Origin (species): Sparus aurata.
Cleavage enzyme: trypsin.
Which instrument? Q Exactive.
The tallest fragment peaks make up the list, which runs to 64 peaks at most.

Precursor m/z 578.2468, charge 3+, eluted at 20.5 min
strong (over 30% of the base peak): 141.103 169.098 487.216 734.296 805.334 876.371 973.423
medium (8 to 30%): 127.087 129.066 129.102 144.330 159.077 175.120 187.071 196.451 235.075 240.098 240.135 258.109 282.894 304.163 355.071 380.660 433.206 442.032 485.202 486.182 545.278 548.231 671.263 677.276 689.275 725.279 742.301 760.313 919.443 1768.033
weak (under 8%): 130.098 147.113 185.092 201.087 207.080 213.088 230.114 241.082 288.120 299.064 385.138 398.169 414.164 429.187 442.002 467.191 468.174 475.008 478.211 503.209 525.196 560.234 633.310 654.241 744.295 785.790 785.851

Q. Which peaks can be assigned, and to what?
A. 175.120 (y1) | 304.163 (y2) | 433.206 (y3) | 548.231 (y4) | 677.276 (y5) | 734.296 (y6) | 805.334 (y7) | 876.371 (y8) | 973.423 (y9) | 487.216 (y9++) | 258.109 (b2) | 503.209 (b5) | 560.234 (b6) | 689.275 (b7) | 760.313 (b8) | 478.211 (y9-H2O++) | 240.098 (b2-H2O) | 241.082 (b2-NH3) | 385.138 (b4-NH3) | 485.202 (b5-H2O) | 486.182 (b5-NH3) | 671.263 (b7-H2O) | 742.301 (b8-H2O) | 230.114 (a2) | 129.066 (int(AG)) | 141.103 (int(AP-CO)) | 159.077 (int(GT)) | 169.098 (int(AP)) | 187.071 (int(GE)) | 201.087 (int(EA)) | 240.135 (int(APA)) | 288.120 (int(TGE))

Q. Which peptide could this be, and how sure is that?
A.
1. QESGTGEAPAAGEDEER: 99%